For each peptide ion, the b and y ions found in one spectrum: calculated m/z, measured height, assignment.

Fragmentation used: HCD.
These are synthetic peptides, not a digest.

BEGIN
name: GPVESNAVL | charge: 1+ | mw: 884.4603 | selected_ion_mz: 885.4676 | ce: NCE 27
155.081 [59] [b2]  231.170 [26] [y2]  254.150 [167] [b3]  383.193 [392] [b4]  470.225 [239] [b5]  503.282 [53] [y5]  584.267 [159] [b6]  632.325 [66] [y6]
655.305 [830] [b7]  754.373 [999] [b8]
END

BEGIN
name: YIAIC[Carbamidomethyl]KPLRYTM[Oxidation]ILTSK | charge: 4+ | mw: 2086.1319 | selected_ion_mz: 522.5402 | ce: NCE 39
147.113 [702] [y1]  234.145 [999] [y2]  277.155 [401] [b2]  335.193 [791] [y3]  348.192 [209] [b3]  448.277 [337] [y4]  461.276 [27] [b4]  542.962 [98] [y13+++]
561.361 [73] [y5]  564.808 [21] [y9++]  580.656 [42] [y14+++]  604.335 [150] [y15+++]  621.350 [73] [y10++]  639.855 [24] [b10++]  669.876 [835] [y11++]  690.379 [31] [b11++]
708.396 [37] [y6]  733.924 [231] [y12++]  809.444 [19] [y7]  813.939 [380] [y13++]  870.481 [64] [y14++]  906.000 [52] [y15++]  972.507 [28] [y8]  1338.745 [49] [y11]
END

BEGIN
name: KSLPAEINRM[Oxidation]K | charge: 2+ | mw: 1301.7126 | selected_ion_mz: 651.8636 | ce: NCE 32
216.134 [79] [b2]  329.218 [280] [b3]  487.758 [306] [y8++]  544.300 [179] [y9++]  564.292 [39] [y4]  578.811 [40] [b10++]  587.816 [120] [y10++]  677.376 [59] [y5]
806.419 [72] [y6]  877.456 [101] [y7]  974.509 [999] [y8]  1087.593 [61] [y9]  1174.625 [142] [y10]
END

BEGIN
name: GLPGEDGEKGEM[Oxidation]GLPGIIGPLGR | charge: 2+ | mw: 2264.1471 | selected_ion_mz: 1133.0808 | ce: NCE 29
175.119 [27] [y1]  232.140 [54] [y2]  268.166 [15] [b3]  325.187 [11] [b4]  442.277 [80] [y4]  454.230 [19] [b5]  499.299 [305] [y5]  569.257 [16] [b6]
612.383 [173] [y6]  626.278 [16] [b7]  725.467 [25] [y7]  755.321 [70] [b8]  755.924 [71] [y15++]  782.488 [40] [y8]  820.445 [9] [y16++]  848.956 [214] [y17++]
879.541 [718] [y9]  883.416 [42] [b9]  906.470 [72] [y18++]  940.437 [33] [b10]  970.991 [14] [y19++]  992.625 [33] [y10]  999.502 [12] [y20++]  1048.028 [999] [y21++]
1049.647 [122] [y11]  1069.480 [56] [b11]  1104.570 [11] [y22++]  1196.682 [54] [y12]  1216.515 [122] [b12]  1273.536 [16] [b13]  1325.725 [26] [y13]  1382.746 [176] [y14]
1386.621 [131] [b14]  1483.673 [19] [b15]  1510.841 [57] [y15]  1653.779 [25] [b17]  1696.905 [39] [y17]  1766.863 [30] [b18]  1811.932 [13] [y18]  1823.884 [8] [b19]
END

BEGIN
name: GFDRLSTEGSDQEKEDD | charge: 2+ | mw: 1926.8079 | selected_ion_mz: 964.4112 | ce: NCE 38
134.045 [49] [y1]  205.097 [108] [b2]  476.225 [240] [b4]  506.209 [299] [y4]  589.309 [71] [b5]  676.341 [105] [b6]  777.389 [98] [b7]  840.379 [128] [b15++]
897.892 [73] [b16++]  906.432 [317] [b8]  963.453 [201] [b9]  1050.485 [107] [b10]  1165.512 [999] [b11]  1293.571 [137] [b12]  1422.613 [243] [b13]
END